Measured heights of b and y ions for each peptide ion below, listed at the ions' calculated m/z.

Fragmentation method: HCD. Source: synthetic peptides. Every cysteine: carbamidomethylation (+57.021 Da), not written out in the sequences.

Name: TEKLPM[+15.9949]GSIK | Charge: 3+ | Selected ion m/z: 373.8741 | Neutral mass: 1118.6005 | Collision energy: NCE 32
147.113 <0.42> [y1]
231.098 <0.15> [b2]
260.197 <0.14> [y2]
285.168 <0.02> [b5++]
324.673 <0.27> [y6++]
347.229 <0.07> [y3]
359.193 <0.06> [b3]
381.215 <0.03> [y7++]
404.250 <0.42> [y4]
445.262 <0.09> [y8++]
472.277 <0.19> [b4]
509.784 <0.02> [y9++]
551.286 <0.15> [y5]
569.329 <0.03> [b5]
648.339 <1.00> [y6]
761.423 <0.21> [y7]

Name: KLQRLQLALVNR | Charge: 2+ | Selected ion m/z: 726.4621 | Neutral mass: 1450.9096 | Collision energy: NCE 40
175.119 <1.00> [y1]
289.162 <0.08> [y2]
384.248 <0.05> [b6++]
440.790 <0.06> [b7++]
476.309 <0.14> [b8++]
501.314 <0.06> [y4]
572.352 <0.08> [y5]
685.436 <0.06> [y6]
813.494 <0.15> [y7]
926.578 <0.16> [y8]
951.610 <0.14> [b8]
1064.694 <0.09> [b9]

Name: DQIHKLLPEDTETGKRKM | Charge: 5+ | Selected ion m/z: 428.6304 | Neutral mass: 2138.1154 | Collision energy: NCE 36
150.058 <0.24> [y1]
240.811 <0.01> [y6+++]
244.093 <0.52> [b2]
278.153 <0.13> [y2]
281.678 <0.02> [y4++]
310.189 <0.24> [y5++]
315.855 <0.03> [b8+++]
317.508 <0.04> [y8+++]
355.850 <0.01> [y9+++]
357.177 <0.04> [b3]
360.713 <1.00> [y6++]
368.211 <0.16> [b6++]
425.234 <0.43> [y7++]
431.215 <0.07> [y11+++]
434.254 <0.15> [y3]
473.279 <0.10> [b8++]
475.758 <0.58> [y8++]
494.236 <0.14> [b4]
533.271 <0.51> [y9++]
537.801 <0.05> [b9++]
562.349 <0.07> [y4]
595.314 <0.06> [b10++]
597.793 <0.08> [y10++]
619.371 <0.31> [y5]
622.331 <0.11> [b5]
646.319 <0.05> [y11++]
720.419 <0.32> [y6]
735.415 <0.14> [b6]
848.499 <0.10> [b7]
849.461 <0.09> [y7]

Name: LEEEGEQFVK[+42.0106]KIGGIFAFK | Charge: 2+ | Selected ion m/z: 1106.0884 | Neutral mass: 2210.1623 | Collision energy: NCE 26
147.113 <0.14> [y1]
294.181 <0.48> [y2]
365.218 <0.33> [y3]
512.287 <0.47> [y4]
682.392 <0.13> [y6]
739.414 <1.00> [y7]
850.449 <0.12> [b15++]
852.498 <0.40> [y8]
855.983 <0.43> [y15++]
920.504 <0.16> [y16++]
962.410 <0.19> [b8]
980.593 <0.54> [y9]
985.025 <0.66> [y17++]
1061.479 <0.41> [b9]
1150.698 <0.63> [y10]
1231.584 <0.14> [b10]
1249.767 <0.49> [y11]
1396.835 <0.37> [y12]
1472.763 <0.20> [b12]

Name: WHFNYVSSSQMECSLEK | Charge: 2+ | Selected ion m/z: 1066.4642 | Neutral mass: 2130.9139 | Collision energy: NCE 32
147.113 <0.08> [y1]
276.155 <0.08> [y2]
324.146 <1.00> [b2]
389.239 <0.04> [y3]
471.214 <0.37> [b3]
476.271 <0.07> [y4]
585.257 <0.09> [b4]
636.302 <0.11> [y5]
748.320 <0.14> [b5]
765.345 <0.07> [y6]
847.389 <0.14> [b6]
896.385 <0.08> [y7]
1236.543 <0.03> [b10]
1285.540 <0.12> [y11]
1384.608 <0.06> [y12]
1547.672 <0.03> [y13]
1661.715 <0.06> [y14]
1808.783 <0.04> [y15]

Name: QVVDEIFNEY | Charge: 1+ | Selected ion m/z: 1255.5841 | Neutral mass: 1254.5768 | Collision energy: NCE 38
182.081 <0.07> [y1]
228.134 <1.00> [b2]
311.124 <0.02> [y2]
327.203 <0.32> [b3]
442.230 <0.30> [b4]
571.272 <0.36> [b5]
684.356 <0.02> [b6]

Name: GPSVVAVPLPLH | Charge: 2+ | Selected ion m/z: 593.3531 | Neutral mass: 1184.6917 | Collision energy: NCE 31
155.081 <0.03> [b2]
156.077 <0.32> [y1]
242.114 <0.05> [b3]
269.161 <0.03> [y2]
341.182 <0.08> [b4]
366.214 <0.80> [y3]
440.250 <0.05> [b5]
479.298 <0.05> [y4]
511.287 <0.11> [b6]
576.350 <1.00> [y5]
610.356 <0.05> [b7]
675.419 <0.27> [y6]
746.456 <0.43> [y7]
820.493 <0.01> [b9]
845.524 <0.14> [y8]
1030.630 <0.02> [b11]

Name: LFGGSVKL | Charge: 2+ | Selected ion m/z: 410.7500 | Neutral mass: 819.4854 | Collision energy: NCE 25
132.102 <0.03> [y1]
260.197 <0.12> [y2]
261.160 <0.23> [b2]
318.181 <0.02> [b3]
354.208 <0.07> [y7++]
359.265 <0.01> [y3]
446.297 <0.01> [y4]
503.319 <0.05> [y5]
560.340 <1.00> [y6]
689.398 <0.02> [b7]
707.409 <0.42> [y7]